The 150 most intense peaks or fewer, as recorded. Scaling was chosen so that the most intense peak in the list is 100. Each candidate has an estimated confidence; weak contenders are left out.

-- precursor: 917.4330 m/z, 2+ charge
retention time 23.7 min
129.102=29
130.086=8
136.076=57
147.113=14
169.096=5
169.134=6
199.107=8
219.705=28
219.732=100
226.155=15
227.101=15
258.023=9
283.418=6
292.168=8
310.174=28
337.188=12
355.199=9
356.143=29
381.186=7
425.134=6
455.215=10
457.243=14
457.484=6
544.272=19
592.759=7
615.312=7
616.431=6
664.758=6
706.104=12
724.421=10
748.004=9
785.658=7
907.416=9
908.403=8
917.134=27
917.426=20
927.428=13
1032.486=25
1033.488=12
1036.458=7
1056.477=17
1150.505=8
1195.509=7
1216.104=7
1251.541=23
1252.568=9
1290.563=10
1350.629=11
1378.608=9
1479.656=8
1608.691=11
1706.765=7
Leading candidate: KPEEVTNEEYASFYK
Chance of being right: 0.99
Molecular formula: C83H120N18O29
Theoretical neutral mass: 1832.8469 Da
Explained intensity: 54%
Cleavages seen: 13 of 14
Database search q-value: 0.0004
Protein: Heat shock protein 90 (PF3D7_0708400, Q8IC05)
Species: Plasmodium falciparum
Observed mass: 1832.851 Da
Fragment annotation:
129.102  y1-H2O
130.086  y1-NH3
136.076  Y immonium
147.113  y1
199.107  PE-CO internal
226.155  b2
227.101  PE internal
310.174  y2
337.188  b3-H2O
355.199  b3
356.143  PEE internal
455.215  b8-H2O++
457.243  y3
544.272  y4
615.312  y5
907.416  y7
917.426  parent++
927.428  b8
1036.458  y8
1056.477  b9
1150.505  y9
1251.541  y10
1290.563  b11
1350.629  y11
1479.656  y12
1608.691  y13

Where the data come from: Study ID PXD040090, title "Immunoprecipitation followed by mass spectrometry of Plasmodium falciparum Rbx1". The sample was sourced from Plasmodium falciparum 3D7. Protein cleavage by trypsin. Acquisition: HCD on Q Exactive HF.